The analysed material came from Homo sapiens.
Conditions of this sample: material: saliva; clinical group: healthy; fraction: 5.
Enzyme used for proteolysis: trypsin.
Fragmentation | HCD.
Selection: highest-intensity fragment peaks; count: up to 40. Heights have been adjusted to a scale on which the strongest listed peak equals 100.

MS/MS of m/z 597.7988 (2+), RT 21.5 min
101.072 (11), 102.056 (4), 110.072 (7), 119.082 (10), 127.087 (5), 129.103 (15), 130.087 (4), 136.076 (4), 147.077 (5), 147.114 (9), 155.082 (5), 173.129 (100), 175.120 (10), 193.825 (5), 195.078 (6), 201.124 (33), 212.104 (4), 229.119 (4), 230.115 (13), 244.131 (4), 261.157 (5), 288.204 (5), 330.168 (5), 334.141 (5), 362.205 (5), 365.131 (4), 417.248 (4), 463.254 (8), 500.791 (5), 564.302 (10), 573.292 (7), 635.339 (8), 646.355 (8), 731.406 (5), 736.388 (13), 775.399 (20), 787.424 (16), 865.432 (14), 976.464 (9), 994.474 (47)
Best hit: TVEQ(+0.98)TATTTNK
Confidence in the match: almost certain
Mods: deamidation on Q4; Backbone bonds with an ion: 9 of 10; From protein: U2 small nuclear ribonucleoprotein B'' (SNRPB2, P08579); Location: 112-122; Taxon: Homo sapiens; Neutral mass: 1193.583 Da; Order not shown by the fragments: T1-V2
Peaks accounted for:
mz,ion
147.114,y1
261.157,y2
362.205,y3
463.254,y4
564.302,y5
635.339,y6
736.388,y7
865.432,y8
994.474,y9
201.124,b2
330.168,b3
129.103,y1-H2O
130.087,y1-NH3
244.131,y2-NH3
976.464,y9-H2O
173.129,a2
229.119,int VE
102.056,immonium E